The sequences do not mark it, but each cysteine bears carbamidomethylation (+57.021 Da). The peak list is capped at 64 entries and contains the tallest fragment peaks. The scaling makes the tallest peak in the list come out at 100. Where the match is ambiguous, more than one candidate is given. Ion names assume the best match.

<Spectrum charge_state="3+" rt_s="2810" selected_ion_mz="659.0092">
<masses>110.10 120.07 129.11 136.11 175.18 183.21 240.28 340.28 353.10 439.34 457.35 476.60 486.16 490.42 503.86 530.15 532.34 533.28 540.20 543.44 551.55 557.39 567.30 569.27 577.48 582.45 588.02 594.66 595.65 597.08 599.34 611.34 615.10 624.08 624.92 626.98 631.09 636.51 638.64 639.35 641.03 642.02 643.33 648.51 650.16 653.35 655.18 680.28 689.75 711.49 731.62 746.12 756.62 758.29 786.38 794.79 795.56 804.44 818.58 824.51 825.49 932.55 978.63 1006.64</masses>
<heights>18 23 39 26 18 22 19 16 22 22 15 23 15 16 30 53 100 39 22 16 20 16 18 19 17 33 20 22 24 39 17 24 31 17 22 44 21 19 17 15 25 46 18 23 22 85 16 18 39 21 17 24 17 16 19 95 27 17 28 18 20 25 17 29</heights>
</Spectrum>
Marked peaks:
136.11,immonium Y
175.18,y1
503.86,y9^2
530.15,y14^3
532.34,y4
533.28,y4 iso1
624.92,y11^2
653.35,prec-H2O^3
689.75,y12^2
731.62,y6
746.12,y13^2
794.79,y14^2
818.58,y7
1006.64,y9
ID: QGTTPLELQ[Deamidated]STSAKPPYR [0.70] / Q[Deamidated]GTTPLELQSTSAKPPYR [0.10]
Protein match: IMC-associated protein 1 (TGME49_283510, S8F567)
Location: 100-117
Taxon: Toxoplasma gondii
Measured neutral mass: 1974.006 Da

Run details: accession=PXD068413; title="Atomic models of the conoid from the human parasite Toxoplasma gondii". Biological source: Toxoplasma gondii. Digestion: trypsin. The mass spectrometer was Orbitrap Eclipse. Fragments were measured at unit resolution, so match them within 0.5 m/z.